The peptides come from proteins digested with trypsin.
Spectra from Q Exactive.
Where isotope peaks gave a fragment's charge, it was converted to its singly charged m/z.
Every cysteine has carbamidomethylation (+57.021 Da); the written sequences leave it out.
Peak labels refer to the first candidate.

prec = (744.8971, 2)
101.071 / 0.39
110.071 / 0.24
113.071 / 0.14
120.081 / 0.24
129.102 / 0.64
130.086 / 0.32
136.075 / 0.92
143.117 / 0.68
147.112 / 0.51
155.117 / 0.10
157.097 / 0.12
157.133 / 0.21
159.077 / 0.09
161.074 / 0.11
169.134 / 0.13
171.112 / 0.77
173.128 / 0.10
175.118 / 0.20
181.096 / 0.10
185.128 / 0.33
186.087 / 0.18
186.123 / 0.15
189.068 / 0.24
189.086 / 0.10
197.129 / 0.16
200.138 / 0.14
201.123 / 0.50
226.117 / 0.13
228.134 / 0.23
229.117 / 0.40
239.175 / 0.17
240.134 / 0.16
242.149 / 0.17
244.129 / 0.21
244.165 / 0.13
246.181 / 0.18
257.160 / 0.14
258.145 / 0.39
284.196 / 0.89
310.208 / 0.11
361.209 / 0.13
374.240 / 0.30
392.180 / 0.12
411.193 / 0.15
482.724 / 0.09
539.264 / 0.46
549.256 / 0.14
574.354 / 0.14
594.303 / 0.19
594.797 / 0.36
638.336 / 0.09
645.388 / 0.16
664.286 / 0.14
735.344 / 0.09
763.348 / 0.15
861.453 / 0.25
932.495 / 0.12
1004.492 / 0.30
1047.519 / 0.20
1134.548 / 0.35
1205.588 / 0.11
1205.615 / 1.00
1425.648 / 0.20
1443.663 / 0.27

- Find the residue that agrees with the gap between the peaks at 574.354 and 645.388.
  A gap of 71.034 fits alanine (A), residue mass 71.037.

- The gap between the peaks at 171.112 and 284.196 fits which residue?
  The interval measures 113.084 and matches leucine or isoleucine (L/I), residue mass 113.084.

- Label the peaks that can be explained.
  284.196 = b3 | 171.112 = b2 | 143.117 = a2 | 129.102 = y1-H2O | 147.112 = y1 | 258.145 = y2-NH3 | 101.071 = imm(Q) | 594.797 = y12-NH3++ | 1134.548 = y11 | 130.086 = y1-NH3 | 374.240 = y3 | 861.453 = y8 | 1047.519 = y10 | 594.303 = y12-H2O++ | 645.388 = y6 | 574.354 = y5 | 257.160 = y2-H2O | 932.495 = y9 | 1205.588 = y12

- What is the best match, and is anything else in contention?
  GILASDADTASLVQK (confidence 99%)